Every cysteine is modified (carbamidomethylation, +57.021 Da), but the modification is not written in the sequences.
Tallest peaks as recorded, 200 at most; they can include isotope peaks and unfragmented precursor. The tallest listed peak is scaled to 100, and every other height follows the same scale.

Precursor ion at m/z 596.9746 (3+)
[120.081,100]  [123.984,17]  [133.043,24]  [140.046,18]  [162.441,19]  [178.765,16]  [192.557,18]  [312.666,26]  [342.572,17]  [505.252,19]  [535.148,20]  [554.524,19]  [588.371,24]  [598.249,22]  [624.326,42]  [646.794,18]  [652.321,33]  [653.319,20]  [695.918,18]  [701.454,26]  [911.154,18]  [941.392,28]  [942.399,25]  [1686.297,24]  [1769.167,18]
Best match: FRSNFCEFIQTLVK
Estimated probability: 90%
Modifications: only the fixed ones | Precursor error: -0.5 ppm | Matched intensity: 54% | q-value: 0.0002
Fragment matches: 588.371 = y(5); 701.454 = y(6); 505.252 = b(4); 652.321 = b(5); 941.392 = b(7); 624.326 = a(5); 120.081 = Imm-F; 133.043 = Imm-C(cam); 653.319 = b(5) 13C; 942.399 = b(7) 13C

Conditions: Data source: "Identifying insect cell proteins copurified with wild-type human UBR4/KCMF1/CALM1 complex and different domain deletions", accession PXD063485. Species: Trichoplusia ni. Conditions of this sample: strain: High Five cells; material: purified recombinant human UBR4/KCMF1/CALM1 complex with copurified insect proteins; extract: HisTrap affinity and size-exclusion purification. The protease here was trypsin. Spectra were acquired by HCD fragmentation; the instrument was Orbitrap Exploris 480.